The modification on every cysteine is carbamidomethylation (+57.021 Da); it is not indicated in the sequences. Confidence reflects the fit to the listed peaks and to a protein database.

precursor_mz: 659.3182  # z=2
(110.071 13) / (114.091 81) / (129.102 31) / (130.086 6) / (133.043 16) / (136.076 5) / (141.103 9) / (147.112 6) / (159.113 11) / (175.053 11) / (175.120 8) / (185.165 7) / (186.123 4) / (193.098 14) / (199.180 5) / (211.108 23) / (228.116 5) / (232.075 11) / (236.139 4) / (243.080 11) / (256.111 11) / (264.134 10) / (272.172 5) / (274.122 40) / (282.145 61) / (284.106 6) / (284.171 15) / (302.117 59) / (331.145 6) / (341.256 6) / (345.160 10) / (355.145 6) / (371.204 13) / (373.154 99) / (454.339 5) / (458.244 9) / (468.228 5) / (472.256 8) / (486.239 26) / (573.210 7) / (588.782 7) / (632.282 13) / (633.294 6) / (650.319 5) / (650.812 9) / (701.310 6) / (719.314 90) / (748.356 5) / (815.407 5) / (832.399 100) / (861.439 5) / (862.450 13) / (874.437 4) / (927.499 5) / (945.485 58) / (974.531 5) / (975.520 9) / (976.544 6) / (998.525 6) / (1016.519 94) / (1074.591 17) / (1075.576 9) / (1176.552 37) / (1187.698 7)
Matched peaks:
110.071,H immonium
114.091,a1
129.102,y1-H2O
130.086,y1-NH3
133.043,C(cam) immonium
147.112,y1
232.075,int(CA)
274.122,a2
284.106,b2-H2O
284.171,y2
302.117,b2
345.160,a3
355.145,b3-H2O
371.204,y3
373.154,b3
458.244,a4
468.228,b4-H2O
472.256,y4
486.239,b4
588.782,y10²⁺
632.282,y5
650.319,p-H2O²⁺
701.310,y6-H2O
719.314,y6
832.399,y7
945.485,y8
1016.519,y9
1176.552,y10
Hits:
* (ac)-VCALLSCTSHK: firm, 99%
Molecular formula: C54H92N16O18S2 | Theoretical neutral mass: 1316.6217 Da | Precursor error: +0.1 ppm | Matched intensity: 72% | Bonds covered: 10 of 10 | Species: Homo sapiens | Stretches of unproven order: none

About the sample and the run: Organism of origin: Homo sapiens. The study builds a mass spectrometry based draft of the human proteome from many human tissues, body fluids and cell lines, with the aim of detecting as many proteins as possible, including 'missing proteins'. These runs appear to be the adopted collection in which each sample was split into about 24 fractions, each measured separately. The protease used was trypsin. Dissociation method: HCD.